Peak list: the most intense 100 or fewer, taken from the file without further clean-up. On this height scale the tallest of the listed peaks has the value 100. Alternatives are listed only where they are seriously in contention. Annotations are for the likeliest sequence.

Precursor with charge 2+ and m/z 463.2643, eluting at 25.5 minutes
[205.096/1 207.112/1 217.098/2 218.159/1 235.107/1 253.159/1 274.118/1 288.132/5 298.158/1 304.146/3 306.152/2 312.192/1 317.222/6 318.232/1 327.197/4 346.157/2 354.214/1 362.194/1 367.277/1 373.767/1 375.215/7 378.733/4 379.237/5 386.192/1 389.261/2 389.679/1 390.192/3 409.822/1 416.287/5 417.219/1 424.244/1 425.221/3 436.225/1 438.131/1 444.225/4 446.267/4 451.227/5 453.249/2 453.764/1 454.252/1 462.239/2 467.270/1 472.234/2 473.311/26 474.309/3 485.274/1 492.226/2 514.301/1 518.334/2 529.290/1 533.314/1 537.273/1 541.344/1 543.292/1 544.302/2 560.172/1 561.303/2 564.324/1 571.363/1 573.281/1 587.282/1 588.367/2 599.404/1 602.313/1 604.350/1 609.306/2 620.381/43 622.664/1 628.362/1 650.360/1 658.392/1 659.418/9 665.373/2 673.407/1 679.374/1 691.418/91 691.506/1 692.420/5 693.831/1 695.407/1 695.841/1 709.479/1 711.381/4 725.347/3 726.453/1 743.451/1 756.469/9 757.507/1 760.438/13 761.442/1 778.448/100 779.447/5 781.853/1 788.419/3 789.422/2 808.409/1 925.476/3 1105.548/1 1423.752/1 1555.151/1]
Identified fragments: y3 (317.22), y4 (416.29), y5 (473.31), y6 (620.38), y7 (691.42), y8 (778.45), b2 (235.11), b6 (609.31), y8-H2O (760.44), b2-H2O (217.10), b5-H2O (492.23), a2 (207.11), y7 isotope (692.42), y8-H2O isotope (761.44), y8 isotope (779.45)
Candidate: FSAFGVVAK
Assignment confidence: high, 99%
Elemental formula: C45H68N10O11; Cleavages seen: 6 of 8; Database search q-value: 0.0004; Neutral mass: 924.514 Da; Order not fixed by the main ion series: V7-K9

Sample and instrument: The sample material stems from Phytophthora nicotianae. Sample details: material: zoospore flagella membrane fraction; time: zoospore stage; medium: V8 liquid medium, then 2% water agar for 7 days, zoospores released in water; extract: membrane-enriched (Mem-PER), SDS-PAGE gel band in-gel tryptic digest. enzyme=trypsin. The spectra were recorded on timsTOF Pro.